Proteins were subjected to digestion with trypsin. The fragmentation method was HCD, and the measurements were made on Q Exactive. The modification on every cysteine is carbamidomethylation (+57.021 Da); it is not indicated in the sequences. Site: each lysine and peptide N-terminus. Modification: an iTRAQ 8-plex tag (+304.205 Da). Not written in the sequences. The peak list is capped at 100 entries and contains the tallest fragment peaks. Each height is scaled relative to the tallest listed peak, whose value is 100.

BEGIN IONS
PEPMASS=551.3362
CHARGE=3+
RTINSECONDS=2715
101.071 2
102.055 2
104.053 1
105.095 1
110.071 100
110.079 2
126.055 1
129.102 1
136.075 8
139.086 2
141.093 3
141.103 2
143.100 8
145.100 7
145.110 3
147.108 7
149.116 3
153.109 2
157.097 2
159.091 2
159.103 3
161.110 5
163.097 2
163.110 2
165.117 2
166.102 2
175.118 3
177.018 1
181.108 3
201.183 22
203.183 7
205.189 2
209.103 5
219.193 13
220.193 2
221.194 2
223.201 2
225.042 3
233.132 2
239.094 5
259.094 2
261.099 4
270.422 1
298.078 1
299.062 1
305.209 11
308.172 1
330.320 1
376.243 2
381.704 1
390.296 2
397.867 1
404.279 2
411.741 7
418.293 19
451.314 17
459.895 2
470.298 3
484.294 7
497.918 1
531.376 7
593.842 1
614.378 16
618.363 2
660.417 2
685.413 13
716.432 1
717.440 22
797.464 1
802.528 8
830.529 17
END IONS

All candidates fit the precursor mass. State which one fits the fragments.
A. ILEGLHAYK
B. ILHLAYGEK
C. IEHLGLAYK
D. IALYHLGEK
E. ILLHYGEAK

Choice A (ILEGLHAYK). b and y ion matches: 10 for A, 3 for B, 5 for C, 2 for D and 3 for E.

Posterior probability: 0.99
Identified fragments: 102.055 = E immonium | 110.071 = H immonium | 136.075 = Y immonium | 181.108 = int. HA-CO | 209.103 = int. HA | 305.209 = cleaved tag | 308.172 = int. GLH | 390.296 = a1 | 411.741 = y4^2+ | 418.293 = b1 | 451.314 = y1 | 484.294 = b6^2+ | 531.376 = b2 | 614.378 = y2 | 660.417 = b3 | 685.413 = y3 | 717.440 = b4 | 802.528 = a5 | 830.529 = b5